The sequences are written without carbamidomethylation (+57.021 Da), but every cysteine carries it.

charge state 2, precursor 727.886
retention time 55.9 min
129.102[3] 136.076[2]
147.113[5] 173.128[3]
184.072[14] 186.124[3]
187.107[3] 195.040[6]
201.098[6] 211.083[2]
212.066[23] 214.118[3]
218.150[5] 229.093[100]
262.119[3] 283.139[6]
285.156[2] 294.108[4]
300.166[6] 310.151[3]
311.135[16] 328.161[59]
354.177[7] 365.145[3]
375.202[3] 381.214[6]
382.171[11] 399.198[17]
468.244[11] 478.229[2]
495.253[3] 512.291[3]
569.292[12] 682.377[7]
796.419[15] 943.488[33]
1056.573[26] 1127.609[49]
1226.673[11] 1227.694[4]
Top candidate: NNVALFNLTSYAK (confidence 0.99)
Calculated monoisotopic mass: 1453.7565 Da; Share of listed intensity explained: 89%; Bond coverage: 11 of 12; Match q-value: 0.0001; Protein's organism: Psylliodes chrysocephalus; Order taken from the database: none
Matched peaks:
ion	m/z
y1-H2O	129.10
immonium Y	136.08
y1	147.11
internal NV-CO	186.12
a2	201.10
b2-H2O	211.08
b2-NH3	212.07
internal NV	214.12
y2	218.15
b2	229.09
internal FN	262.12
internal NVA	285.16
a3	300.17
b3-H2O	310.15
b3-NH3	311.14
b3	328.16
internal LFN	375.20
y3	381.21
b4-NH3	382.17
b4	399.20
y4	468.24
b5-NH3	495.25
y5	569.29
y6	682.38
y7	796.42
y8	943.49
y9	1056.57
y10	1127.61
y11	1226.67

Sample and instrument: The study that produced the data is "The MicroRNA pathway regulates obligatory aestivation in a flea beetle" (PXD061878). The biological source of the sample is Psylliodes chrysocephalus. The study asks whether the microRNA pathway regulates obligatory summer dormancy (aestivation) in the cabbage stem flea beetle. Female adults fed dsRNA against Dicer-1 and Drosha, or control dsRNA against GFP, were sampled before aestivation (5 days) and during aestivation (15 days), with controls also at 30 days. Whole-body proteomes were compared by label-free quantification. Recorded for this sample: material: whole body, adult females (pool of 4). Digestion was done with trypsin. Instrument: Q Exactive; fragmentation: HCD.